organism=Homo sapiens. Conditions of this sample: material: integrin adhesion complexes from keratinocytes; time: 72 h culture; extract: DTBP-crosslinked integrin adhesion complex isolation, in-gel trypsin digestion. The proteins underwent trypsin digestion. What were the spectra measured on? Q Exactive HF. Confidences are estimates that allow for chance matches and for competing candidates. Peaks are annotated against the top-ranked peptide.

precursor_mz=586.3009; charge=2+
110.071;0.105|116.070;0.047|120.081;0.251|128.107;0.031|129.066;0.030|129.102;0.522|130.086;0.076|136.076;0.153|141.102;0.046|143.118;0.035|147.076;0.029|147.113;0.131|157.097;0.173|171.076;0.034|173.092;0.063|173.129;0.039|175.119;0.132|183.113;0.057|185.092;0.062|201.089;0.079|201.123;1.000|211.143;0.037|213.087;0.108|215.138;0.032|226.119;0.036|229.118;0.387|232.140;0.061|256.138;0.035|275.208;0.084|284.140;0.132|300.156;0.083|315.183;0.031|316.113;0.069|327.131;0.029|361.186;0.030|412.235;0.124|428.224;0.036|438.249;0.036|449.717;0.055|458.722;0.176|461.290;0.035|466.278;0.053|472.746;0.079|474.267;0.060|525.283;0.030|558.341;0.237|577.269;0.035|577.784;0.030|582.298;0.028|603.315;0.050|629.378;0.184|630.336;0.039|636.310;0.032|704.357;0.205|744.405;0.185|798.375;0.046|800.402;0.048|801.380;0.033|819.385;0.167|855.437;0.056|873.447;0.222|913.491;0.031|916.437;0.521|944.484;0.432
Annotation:
129.102  a2
157.097  b2
175.119  y1
232.140  y2
300.156  int. LEG
361.186  y3
449.717  y8-H2O^2+
458.722  y8^2+
474.267  y4
577.784  p-NH3^2+
603.315  y5
704.357  y6
801.380  y7-H2O
819.385  y7
916.437  y8
Candidate: GVVPDTELEGR
Confidence in the match: very high
Other candidates: none in contention
Modifications: none | Theoretical neutral mass: 1170.5881 Da | Error: -0.7 ppm | Matched intensity: 31% | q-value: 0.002 | Source protein: Laminin subunit gamma-2 (LAMC2, Q13753) | Location: 642-652 | Taxon: Homo sapiens | Observed mass: 1170.587 Da | Order not shown by the fragments: G1-V2